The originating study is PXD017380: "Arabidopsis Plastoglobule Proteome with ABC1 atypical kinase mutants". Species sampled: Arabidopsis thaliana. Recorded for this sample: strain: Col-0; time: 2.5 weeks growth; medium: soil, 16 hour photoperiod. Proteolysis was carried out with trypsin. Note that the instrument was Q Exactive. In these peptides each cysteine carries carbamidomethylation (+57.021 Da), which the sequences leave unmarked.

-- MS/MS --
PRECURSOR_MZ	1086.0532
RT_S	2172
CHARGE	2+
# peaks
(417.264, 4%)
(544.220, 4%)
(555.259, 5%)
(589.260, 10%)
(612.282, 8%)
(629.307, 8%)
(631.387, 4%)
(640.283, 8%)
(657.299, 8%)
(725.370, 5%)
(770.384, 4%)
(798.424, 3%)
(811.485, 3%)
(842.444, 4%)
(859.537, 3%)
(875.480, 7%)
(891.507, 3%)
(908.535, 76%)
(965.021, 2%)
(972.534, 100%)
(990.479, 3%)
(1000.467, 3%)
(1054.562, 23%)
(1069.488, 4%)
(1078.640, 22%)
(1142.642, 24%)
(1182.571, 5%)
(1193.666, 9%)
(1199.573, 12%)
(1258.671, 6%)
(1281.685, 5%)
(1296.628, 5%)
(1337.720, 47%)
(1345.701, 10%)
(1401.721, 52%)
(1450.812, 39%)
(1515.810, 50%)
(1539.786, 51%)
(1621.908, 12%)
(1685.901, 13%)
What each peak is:
* 417.264 = y4+
* 544.220 = b5+
* 629.307 = a6+
* 631.387 = y6+
* 640.283 = b6-NH3+
* 657.299 = b6+
* 770.384 = b7+
* 811.485 = y8-CH4SO+
* 875.480 = y8+
* 908.535 = y9-CH4SO+
* 972.534 = y9+
* 990.479 = b20-NH3++
* 1078.640 = y11-CH4SO+
* 1142.642 = y11+
* 1193.666 = y12-CH4SO+
* 1199.573 = b12+
* 1296.628 = b13+
* 1337.720 = y14-CH4SO+
* 1401.721 = y14+
* 1450.812 = y15-CH4SO+
Likeliest peptide: GWDQGILGSDGIPPM(+15.99)LTGGKR
Confidence: high
PTMs: oxidation on M15; Calculated mass: 2170.0841 Da; Matched intensity: 66%; Bonds covered: 8 of 20; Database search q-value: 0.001; Measured neutral mass: 2170.092 Da